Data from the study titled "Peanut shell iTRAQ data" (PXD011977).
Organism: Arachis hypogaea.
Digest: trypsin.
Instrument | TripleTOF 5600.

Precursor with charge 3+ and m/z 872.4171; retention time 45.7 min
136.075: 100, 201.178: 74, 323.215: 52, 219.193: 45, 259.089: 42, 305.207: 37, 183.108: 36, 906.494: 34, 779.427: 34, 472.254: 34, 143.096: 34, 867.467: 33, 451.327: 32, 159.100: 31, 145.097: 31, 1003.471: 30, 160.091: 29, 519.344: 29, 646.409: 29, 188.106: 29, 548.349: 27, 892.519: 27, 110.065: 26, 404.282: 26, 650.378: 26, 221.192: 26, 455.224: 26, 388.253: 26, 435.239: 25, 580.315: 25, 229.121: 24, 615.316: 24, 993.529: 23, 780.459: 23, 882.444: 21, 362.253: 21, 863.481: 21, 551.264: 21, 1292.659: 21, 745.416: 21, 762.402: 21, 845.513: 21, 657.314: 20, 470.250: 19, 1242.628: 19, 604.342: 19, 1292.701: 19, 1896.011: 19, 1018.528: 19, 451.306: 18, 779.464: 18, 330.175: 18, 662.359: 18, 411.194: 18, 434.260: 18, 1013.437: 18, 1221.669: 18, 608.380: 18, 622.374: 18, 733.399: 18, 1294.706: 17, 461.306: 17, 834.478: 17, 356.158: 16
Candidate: (+304.21)-TLMEIAGSNAYFMHC(+57.02)LPAER
How sure: probable
Molecular formula: C107[13C]7H179N30[15N]O33S3
Calculated mass: 2614.2649 Da
Mass error: -13.5 ppm
Share of listed intensity explained: 21%
Cleavages seen: 9 of 19
Protein: ornithine carbamoyltransferase (Ahy_B06g086135, A0A444YWV9)
Species: Arachis hypogaea
Precursor neutral mass: 2614.229 Da
Peak labels:
136.075,immonium Y
188.106,y3^2
455.224,y4-NH3
472.254,y4
519.344,b2
650.378,b3
779.427,b4
882.444,y7
892.519,b5
1221.669,b9
1292.701,b10